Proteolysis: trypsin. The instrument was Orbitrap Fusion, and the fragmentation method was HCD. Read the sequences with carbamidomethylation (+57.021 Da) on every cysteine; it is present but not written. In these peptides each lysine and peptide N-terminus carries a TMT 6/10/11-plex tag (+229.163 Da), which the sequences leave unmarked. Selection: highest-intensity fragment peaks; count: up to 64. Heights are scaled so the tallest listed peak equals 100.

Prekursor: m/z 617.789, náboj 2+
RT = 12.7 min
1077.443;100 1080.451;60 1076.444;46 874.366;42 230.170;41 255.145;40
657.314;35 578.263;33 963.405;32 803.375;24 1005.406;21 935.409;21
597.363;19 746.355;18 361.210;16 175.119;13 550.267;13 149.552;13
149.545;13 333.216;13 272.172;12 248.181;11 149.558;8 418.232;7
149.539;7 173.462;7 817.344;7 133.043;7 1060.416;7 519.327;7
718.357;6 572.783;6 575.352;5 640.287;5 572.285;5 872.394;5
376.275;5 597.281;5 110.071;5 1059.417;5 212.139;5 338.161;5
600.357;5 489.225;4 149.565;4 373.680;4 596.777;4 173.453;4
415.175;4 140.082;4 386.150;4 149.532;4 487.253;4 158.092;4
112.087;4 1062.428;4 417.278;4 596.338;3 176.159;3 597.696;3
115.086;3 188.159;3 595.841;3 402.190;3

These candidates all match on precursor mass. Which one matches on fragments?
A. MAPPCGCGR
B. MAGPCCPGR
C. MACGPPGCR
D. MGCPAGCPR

Best fit: D

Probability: 99%
Labelled peaks:
112.087	Imm-R-NH3
133.043	Imm-C(cam)
158.092	y1-NH3
175.119	y1
230.170	whole tag
255.145	y2-NH3
272.172	y2
333.216	a1
361.210	b1
386.150	internal GCPA
415.175	y3-NH3
418.232	b2
489.225	y4
550.267	a3
578.263	b3
640.287	y6-NH3
657.314	y6
718.357	a5
746.355	b5
803.375	b6
817.344	y7
874.366	y8
935.409	a7
963.405	b7